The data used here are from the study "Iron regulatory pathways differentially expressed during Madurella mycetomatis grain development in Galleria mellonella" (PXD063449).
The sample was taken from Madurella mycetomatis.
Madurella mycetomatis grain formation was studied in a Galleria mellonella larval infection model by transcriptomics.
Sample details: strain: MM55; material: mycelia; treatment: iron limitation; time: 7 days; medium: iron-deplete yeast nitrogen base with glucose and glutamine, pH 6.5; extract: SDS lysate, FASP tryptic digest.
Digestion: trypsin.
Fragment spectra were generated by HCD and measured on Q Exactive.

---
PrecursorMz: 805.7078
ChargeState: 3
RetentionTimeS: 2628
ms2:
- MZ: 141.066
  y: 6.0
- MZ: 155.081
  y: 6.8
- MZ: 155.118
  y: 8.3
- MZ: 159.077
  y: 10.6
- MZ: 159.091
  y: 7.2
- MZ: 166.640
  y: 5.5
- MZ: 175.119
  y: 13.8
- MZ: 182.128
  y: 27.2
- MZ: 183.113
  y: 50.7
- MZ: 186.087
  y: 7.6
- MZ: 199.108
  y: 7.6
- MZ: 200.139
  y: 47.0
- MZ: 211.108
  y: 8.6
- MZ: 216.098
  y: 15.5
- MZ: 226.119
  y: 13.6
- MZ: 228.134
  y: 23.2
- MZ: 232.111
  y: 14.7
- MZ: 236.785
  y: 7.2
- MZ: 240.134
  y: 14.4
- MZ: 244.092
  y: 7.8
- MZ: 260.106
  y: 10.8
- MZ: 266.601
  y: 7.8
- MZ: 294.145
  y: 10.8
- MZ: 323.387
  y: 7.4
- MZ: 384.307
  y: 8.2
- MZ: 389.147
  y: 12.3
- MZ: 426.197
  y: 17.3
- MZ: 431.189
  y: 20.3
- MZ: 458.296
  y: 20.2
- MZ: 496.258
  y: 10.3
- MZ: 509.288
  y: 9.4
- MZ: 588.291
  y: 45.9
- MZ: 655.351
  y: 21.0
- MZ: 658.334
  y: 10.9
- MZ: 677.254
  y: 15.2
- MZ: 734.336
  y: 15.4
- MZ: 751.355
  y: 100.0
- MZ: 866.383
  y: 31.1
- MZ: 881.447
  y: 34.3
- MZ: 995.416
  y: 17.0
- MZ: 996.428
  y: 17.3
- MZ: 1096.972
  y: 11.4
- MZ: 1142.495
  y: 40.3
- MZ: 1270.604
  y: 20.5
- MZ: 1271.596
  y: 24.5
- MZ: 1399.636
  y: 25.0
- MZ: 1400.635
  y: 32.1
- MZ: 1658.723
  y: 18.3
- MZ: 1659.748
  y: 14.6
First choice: QVTGGAGSVC(cam)VEKFEDYPQMGR
Assignment confidence: 90%
Theoretical neutral mass: 2414.0995 Da; Precursor error: +0.9 ppm; Cleavages seen: 10 of 21; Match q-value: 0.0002; Organism: Madurella mycetomatis; Specificity: one end was not made by the enzyme
Assigned peaks:
y1	175.12
y5	588.29
y6	751.36
y7	866.38
y8	995.42
y9	1142.50
y10	1270.60
y11	1399.64
y13	1658.72
b2	228.13
y6-NH3	734.34
b2-NH3	211.11
b5-NH3	426.20
b6-H2O	496.26
a2	200.14
internal TG-H2O	141.07
internal TG	159.08
internal GGA	186.09
internal TGG	216.10
internal PQ	226.12
internal VC(cam)-CO	232.11
internal VC(cam)	260.11
internal C(cam)VE	389.15
y11 isotope	1400.64